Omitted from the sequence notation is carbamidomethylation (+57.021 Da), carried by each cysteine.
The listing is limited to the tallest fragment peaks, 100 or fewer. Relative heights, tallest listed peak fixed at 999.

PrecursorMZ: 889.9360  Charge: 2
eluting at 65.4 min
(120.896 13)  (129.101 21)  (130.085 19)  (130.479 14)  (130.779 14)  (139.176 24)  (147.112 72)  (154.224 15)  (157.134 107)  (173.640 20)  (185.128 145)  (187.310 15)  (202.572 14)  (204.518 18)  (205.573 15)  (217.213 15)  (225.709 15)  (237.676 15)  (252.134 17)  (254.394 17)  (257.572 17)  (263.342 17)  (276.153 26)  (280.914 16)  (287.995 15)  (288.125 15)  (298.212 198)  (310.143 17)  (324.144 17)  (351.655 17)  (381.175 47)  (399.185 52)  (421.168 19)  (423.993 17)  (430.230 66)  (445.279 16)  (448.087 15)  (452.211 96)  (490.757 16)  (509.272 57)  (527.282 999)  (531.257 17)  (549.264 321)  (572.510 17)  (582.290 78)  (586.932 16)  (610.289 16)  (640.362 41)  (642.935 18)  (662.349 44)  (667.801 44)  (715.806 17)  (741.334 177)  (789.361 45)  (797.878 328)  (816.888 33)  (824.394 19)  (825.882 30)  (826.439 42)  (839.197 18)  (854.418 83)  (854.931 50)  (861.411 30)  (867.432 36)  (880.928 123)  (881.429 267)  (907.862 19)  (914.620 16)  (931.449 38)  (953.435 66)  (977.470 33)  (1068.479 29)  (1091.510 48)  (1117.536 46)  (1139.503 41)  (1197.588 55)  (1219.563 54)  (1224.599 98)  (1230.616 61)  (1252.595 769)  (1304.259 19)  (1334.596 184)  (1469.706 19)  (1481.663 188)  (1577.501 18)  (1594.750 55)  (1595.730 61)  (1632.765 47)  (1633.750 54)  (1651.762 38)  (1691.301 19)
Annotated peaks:
- 147.112: y1 +K
- 276.153: y2 +E
- 430.230: y4 +PG
- 527.282: y5 +P
- 640.362: y6 +L
- 826.439: y7 +W
- 977.470: y8 +E[+21.9819]
- 1091.510: y9 +N
- 1219.563: y10 +Q
- 610.289: y10²⁺
- 1334.596: y11 +D
- 667.801: y11²⁺
- 1481.663: y12 +F
- 741.334: y12²⁺
- 1594.750: y13 +L
- 797.878: y13²⁺
- 854.418: y14²⁺ +L
- 185.128: b2 +AL
- 298.212: b3 +L
- 445.279: b4 +F
- 953.435: b8
- 1139.503: b9 +W
- 1252.595: b10 +L
- 1632.765: b14
- 129.101: y1-H2O
- 130.085: y1-NH3
- 509.272: y5-H2O
- 789.361: y13-NH3²⁺
- 157.134: a2
- 1224.599: a10
- 880.928: parent-H2O²⁺
- 881.429: parent-NH3²⁺
- 252.134: internal-PPG
- 381.175: internal-PPGE
Suggested sequence: ALLFDQNEWLPPGEK and a sodium ion in place of a proton (+21.982 Da), position not fixed by the fragments
Estimated confidence: highly likely, 90%

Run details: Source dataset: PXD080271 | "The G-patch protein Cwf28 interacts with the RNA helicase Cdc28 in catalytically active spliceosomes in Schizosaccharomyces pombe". Organism: Schizosaccharomyces pombe. Recorded for this sample: strain: h- cwf28-TAP::KanMX4; genotype: Cwf28 C-terminally TAP-tagged; material: tandem affinity purification eluate from cells; treatment: bait: Cwf28-TAP; medium: YE + 5S, 32 °C; extract: tandem affinity purification, tryptic digest. The proteins had been digested by trypsin. These are HCD spectra acquired on LTQ Orbitrap Elite.